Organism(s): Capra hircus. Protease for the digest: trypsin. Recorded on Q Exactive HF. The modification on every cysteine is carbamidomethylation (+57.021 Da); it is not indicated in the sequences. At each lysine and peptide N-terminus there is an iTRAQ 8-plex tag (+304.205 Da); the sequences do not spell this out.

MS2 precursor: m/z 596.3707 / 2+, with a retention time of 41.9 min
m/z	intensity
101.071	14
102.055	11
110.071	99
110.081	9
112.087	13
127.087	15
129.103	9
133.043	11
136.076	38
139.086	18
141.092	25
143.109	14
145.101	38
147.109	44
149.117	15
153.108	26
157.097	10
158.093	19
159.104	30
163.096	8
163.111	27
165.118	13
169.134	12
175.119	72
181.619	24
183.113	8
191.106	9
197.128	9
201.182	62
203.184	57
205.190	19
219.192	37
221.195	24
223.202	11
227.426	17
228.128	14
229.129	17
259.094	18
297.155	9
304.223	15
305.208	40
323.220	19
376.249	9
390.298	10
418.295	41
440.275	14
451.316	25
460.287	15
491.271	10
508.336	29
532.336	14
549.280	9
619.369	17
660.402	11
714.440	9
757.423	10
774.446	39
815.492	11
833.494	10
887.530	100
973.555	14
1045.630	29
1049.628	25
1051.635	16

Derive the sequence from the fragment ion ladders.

The precursor's neutral mass is 1190.727 Da, given m/z 596.3707 and charge 2+.

y fragments, read from the C-terminus, starting with one water and one proton (19.018):
y1 175.119: +156.101 = R
y 460.287: +285.168 = a gap (residues unknown)
y 660.402: +200.115 = a mass that would fit L/I + S, or T + V
y 774.446: +114.044 = N
Delta mass, final y ion to intact peptide (MH+): 417.29 = L/I with the terminal +304.21

b series, N-terminal end first, starting from the mass of a proton (1.007):
b1 418.295: +417.288 = L/I with the terminal +304.21
b2 532.336: +114.041 = N
b3 619.369: +87.033 = S
b5 833.494: +214.125 = a mass that would fit L/I + T
MH+ less water exceeds the last b ion by 340.23, corresponding to a gap (residues unknown)

Given the precursor mass, the b ion at 619.369 and the y ion at 460.287 break bonds that are 113.09 apart: L/I
Given the precursor mass, the b ion at 833.494 and the y ion at 460.287 break bonds that are 101.04 apart: T
Given the precursor mass, the b ion at 833.494 and the y ion at 175.119 break bonds that are 184.13 apart: a mass that would fit A + L/I

Result: LNSLT{184.13}R, incomplete where a mass is shown. Read L as L or I.

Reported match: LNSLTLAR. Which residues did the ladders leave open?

184.13 = LA (calculated 184.121)
Whole peptide: calculated 1190.729 Da, measured 1190.727.

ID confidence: secure
Peak annotations:
175.119 y_1
418.295 b_1
774.446 y_7
158.093 y_1-NH3
229.129 y_2-NH3
619.369 b_3
460.287 y_4
532.336 b_2
112.087 immonium R-NH3
815.492 b_5-H2O
660.402 y_6
757.423 y_7-NH3
833.494 b_5
390.298 a_1
714.440 b_4-H2O